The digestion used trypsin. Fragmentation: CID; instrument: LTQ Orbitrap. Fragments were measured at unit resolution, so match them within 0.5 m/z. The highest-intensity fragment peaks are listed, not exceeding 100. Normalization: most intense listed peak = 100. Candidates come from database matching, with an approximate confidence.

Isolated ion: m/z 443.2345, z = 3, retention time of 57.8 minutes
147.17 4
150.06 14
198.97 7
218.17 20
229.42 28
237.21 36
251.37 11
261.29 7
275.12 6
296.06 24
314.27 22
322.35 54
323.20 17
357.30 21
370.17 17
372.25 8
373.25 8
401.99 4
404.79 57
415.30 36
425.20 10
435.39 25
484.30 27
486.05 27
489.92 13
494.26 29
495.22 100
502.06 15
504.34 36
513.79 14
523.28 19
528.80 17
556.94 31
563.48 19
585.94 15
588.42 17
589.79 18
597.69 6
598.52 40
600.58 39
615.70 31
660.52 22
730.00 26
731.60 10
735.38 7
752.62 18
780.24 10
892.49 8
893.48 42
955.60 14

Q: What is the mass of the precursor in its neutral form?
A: With 1.00728 as the proton mass, (m/z − 1.00728) × 3 = 1326.682 Da.

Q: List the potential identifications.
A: GTLTEIDYLFR
Probability: 0.99

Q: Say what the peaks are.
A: 495.22 (b9-H2O^2); 322.35 (y2); 893.48 (b8); 598.52 (y4); 484.30 (b5-H2O); 435.39 (y3); 218.17 (y3^2); 528.80 (y8^2); 955.60 (y7)

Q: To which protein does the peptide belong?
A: Inosineuridine preferring nucleoside hydrolase family protein (ACA1_391430, L8GQ41), residues 197 to 207; the same sequence is also encoded elsewhere (other genes: 1).

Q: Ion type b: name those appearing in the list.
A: b8.

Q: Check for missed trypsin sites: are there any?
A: Missed cleavages: none.

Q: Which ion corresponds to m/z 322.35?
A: mz=322.35; ion=y2; description=the last 2 residues (FR), charge 1+